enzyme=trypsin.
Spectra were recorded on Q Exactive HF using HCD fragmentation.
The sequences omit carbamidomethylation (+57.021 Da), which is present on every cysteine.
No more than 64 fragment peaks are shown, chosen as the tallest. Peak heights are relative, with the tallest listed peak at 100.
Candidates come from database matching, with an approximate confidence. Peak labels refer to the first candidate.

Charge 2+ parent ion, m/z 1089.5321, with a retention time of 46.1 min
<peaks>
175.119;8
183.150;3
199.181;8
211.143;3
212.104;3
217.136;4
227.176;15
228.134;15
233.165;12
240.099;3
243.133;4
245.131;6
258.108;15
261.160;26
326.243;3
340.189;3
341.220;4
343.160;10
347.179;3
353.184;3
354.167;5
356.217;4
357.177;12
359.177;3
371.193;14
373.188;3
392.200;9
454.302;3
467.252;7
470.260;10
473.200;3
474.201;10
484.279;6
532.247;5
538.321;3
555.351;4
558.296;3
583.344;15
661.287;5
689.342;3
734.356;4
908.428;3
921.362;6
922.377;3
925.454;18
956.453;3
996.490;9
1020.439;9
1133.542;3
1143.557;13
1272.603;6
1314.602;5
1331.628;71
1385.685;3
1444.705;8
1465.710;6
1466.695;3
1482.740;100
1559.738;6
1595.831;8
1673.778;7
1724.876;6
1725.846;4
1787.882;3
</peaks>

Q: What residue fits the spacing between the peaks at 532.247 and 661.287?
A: Observed 129.040, residue mass 129.043, matched to glutamate (E).

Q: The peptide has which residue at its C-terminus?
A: The residue is arginine (R).

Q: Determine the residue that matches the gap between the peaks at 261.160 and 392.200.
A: Subtraction gives 131.040, which matches the residue mass of methionine (M) (131.040).

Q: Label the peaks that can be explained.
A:
y1: 175.12
y4: 532.25
y5: 661.29
y7: 921.36
y8: 1020.44
y11: 1331.63
y12: 1444.71
y13: 1559.74
y14: 1673.78
b2: 261.16
b3: 392.20
b6: 734.36
y11-17: 1314.60
a2: 233.17
int(LND): 343.16
int(MLN): 359.18
int(MLND): 474.20

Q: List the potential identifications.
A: FLMLNDIPTIVMEENNER
Confidence: 99%

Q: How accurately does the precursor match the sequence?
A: Theory gives m/z 1089.5321; the error is then 0.0 ppm.